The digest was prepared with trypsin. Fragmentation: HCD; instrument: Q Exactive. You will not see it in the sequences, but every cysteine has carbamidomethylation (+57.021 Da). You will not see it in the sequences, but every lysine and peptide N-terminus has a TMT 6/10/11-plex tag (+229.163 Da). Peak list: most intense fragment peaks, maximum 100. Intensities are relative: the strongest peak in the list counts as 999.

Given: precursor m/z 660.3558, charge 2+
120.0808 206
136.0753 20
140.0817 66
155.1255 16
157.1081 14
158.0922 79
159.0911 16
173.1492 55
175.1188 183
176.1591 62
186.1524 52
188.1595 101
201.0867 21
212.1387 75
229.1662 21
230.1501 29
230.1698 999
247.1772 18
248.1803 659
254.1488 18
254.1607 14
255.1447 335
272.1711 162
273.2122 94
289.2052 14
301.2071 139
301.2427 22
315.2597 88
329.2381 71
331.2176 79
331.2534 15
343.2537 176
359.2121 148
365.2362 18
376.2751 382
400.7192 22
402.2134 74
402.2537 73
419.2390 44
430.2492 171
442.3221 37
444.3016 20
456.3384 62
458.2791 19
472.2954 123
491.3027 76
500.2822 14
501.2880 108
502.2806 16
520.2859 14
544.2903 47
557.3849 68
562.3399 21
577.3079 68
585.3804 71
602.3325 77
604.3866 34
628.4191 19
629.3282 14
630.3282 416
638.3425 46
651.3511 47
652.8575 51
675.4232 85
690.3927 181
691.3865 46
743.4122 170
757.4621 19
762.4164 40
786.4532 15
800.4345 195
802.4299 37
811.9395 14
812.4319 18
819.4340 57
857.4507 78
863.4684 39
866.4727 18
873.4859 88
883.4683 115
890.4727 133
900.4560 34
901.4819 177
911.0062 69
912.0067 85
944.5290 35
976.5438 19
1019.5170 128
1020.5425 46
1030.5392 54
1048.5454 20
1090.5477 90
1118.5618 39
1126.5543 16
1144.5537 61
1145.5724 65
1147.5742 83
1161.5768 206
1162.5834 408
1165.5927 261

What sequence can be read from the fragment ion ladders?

The uncharged mass of the precursor at m/z 660.3558 (2+) is 1318.697 Da.

From the C-terminus, the y series, with water plus one proton (19.018) as its origin:
y1 175.1188: +156.1010 = R
y2 272.1711: +97.0523 = P
y3 419.2390: +147.0679 = F
y4 520.2859: +101.0469 = T
y5 577.3079: +57.0220 = G
y6 690.3927: +113.0848 = L/I
y7 819.4340: +129.0413 = E
y8 890.4727: +71.0387 = A
y9 1019.5170: +129.0443 = E
What remains between the final y ion and the whole peptide (MH+)? 300.19 = A with the terminal +229.16

b series, N-terminal end first, starting from the mass of a proton (1.007):
b1 301.2071: +300.1998 = A with the terminal +229.16
b2 430.2492: +129.0421 = E
b3 501.2880: +71.0388 = A
b4 630.3282: +129.0402 = E
b5 743.4122: +113.0840 = L/I
b6 800.4345: +57.0223 = G
b7 901.4819: +101.0474 = T
b8 1048.5454: +147.0635 = F
Last b ion to MH+ minus water: 253.15 = a gap, perhaps P + R

The sequence assigned to this spectrum is AEAELGTFPR, and its computed mass is 1318.708 Da. The masses do not tell L from I, so that choice is not read from the ladders.

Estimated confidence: highly likely
Marked peaks:
m/z 120.0808: imm F
m/z 157.1081: y1-H2O
m/z 158.0922: y1-NH3
m/z 175.1188: y1
m/z 230.1698: intact tag
m/z 254.1607: y2-H2O
m/z 255.1447: y2-NH3
m/z 272.1711: y2
m/z 273.2122: a1
m/z 301.2071: b1
m/z 402.2134: y3-NH3
m/z 402.2537: a2
m/z 419.2390: y3
m/z 430.2492: b2
m/z 501.2880: b3
m/z 502.2806: y4-H2O
m/z 520.2859: y4
m/z 577.3079: y5
m/z 602.3325: a4
m/z 630.3282: b4
m/z 651.3511: p-H2O++
m/z 690.3927: y6
m/z 743.4122: b5
m/z 800.4345: b6
m/z 819.4340: y7
m/z 873.4859: a7
m/z 883.4683: b7-H2O
m/z 890.4727: y8
m/z 901.4819: b7
m/z 1019.5170: y9
m/z 1030.5392: b8-H2O
m/z 1048.5454: b8
Probable second peptide in the scan: LLTAEADK (2+, m/z 659.90): y1 376.2751, b2 456.3384, y2 491.3027, b3 557.3849, y3 562.3399, b4 628.4191, b5 757.4621, y5 762.4164, y6 863.4684, y7 976.5438